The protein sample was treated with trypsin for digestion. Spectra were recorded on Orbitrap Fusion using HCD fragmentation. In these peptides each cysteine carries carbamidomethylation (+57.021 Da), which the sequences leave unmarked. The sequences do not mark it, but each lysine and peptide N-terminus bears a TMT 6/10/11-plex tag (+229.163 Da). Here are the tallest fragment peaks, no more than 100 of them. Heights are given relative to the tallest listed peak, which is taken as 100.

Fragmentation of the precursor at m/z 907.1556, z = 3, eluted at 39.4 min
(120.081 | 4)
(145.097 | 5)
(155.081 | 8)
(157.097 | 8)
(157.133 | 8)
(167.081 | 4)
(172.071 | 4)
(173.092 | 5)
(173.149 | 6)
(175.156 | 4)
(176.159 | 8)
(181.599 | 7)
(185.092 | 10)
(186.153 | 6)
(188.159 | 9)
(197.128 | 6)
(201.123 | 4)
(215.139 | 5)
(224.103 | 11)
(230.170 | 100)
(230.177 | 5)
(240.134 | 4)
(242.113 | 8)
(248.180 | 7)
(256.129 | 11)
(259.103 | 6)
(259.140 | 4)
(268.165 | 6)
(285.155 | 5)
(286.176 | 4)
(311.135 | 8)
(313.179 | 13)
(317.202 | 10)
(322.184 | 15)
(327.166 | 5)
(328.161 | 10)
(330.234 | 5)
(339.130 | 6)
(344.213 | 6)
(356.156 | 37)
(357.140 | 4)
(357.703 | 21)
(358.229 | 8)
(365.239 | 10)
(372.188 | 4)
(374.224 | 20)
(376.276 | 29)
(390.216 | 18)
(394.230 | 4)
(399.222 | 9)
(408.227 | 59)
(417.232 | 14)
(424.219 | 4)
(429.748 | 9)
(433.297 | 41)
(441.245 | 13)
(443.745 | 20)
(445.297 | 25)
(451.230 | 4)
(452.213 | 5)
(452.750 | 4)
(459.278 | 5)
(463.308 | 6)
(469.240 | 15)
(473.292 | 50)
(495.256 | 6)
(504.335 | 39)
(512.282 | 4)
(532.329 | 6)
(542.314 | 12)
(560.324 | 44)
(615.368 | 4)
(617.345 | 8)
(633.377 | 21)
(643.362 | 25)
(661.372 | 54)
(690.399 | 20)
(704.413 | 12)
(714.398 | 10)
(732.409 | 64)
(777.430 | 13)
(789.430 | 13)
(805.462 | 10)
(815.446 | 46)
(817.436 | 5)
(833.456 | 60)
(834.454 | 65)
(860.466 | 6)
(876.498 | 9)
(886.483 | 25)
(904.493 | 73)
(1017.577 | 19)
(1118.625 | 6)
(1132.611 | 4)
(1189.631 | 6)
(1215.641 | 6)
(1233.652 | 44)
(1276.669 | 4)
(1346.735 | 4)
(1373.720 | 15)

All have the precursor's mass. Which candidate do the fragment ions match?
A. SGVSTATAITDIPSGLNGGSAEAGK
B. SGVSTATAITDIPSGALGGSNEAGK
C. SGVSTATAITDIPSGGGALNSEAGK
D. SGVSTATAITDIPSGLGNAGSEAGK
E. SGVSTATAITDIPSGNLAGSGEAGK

E
Matching b and y ions: 21 for A, 21 for B, 21 for C, 21 for D and 23 for E.

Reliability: near certain, 99%
Peak identities:
145.097 internal TA-28
155.081 internal TA-18
157.097 internal GV
167.081 internal PS-18
172.071 internal GN
173.092 internal TA
185.092 internal PS
197.128 internal IT-18
215.139 internal IT
224.103 internal PSG-18
230.170 intact tag
242.113 internal PSG
259.103 internal SGN
268.165 internal TAI-18
285.155 internal GNL
286.176 internal TAI
317.202 b_1
356.156 internal PSGN
372.188 internal SGNL
374.224 b_2
376.276 y_1
433.297 y_2
445.297 a_3
469.240 internal PSGNL
473.292 b_3
504.335 y_3
532.329 a_4
542.314 b_4-18
560.324 b_4
615.368 y_4-18
633.377 y_4
643.362 b_5-18
661.372 b_5
690.399 y_5
704.413 a_6
714.398 b_6-18
732.409 b_6
777.430 y_6
805.462 a_7
815.446 b_7-18
833.456 b_7
834.454 y_7
876.498 a_8
886.483 b_8-18
904.493 b_8
1017.577 b_9
1118.625 b_10
1132.611 y_10
1189.631 y_11
1215.641 b_11-18
1233.652 b_11
1276.669 y_12
1346.735 b_12
1373.720 y_13